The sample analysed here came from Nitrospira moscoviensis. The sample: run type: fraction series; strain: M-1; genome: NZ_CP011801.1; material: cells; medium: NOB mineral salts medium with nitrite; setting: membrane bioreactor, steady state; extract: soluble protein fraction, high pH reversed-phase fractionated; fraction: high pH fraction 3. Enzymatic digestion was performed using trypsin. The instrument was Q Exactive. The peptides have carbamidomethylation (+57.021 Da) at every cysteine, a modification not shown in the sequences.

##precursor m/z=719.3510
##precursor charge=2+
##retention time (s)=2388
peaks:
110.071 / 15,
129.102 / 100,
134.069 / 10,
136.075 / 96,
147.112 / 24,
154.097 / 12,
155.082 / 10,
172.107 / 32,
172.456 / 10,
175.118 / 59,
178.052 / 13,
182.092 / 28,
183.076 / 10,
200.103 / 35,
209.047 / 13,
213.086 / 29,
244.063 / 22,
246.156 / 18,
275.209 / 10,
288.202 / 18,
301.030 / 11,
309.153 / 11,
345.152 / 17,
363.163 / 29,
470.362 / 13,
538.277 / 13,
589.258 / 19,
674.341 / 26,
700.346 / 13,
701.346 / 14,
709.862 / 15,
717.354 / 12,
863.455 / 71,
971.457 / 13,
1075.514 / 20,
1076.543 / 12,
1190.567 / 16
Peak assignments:
* 147.112 = y1 +K
* 275.209 = y2 +K
* 863.455 = y7
* 538.277 = y9²⁺ +PD
* 200.103 = b2 +QA
* 363.163 = b3 +Y
* 129.102 = y1-H2O
* 182.092 = b2-H2O
* 183.076 = b2-NH3
* 345.152 = b3-H2O
* 172.107 = a2
* 213.086 = int(PD)
* 589.258 = int(PTQFD)
* 717.354 = int(PTQFDK)
* 136.075 = imm. Y
Interpretation: QAYPDPTQFDKK, probable, 90%
Mods: none | Molecular formula: C65H96N16O21 | Calculated monoisotopic mass: 1436.6936 Da | Precursor error: -4.3 ppm | Matched intensity: 59% | Bond coverage: 5 of 11 | Measured neutral mass: 1436.687 Da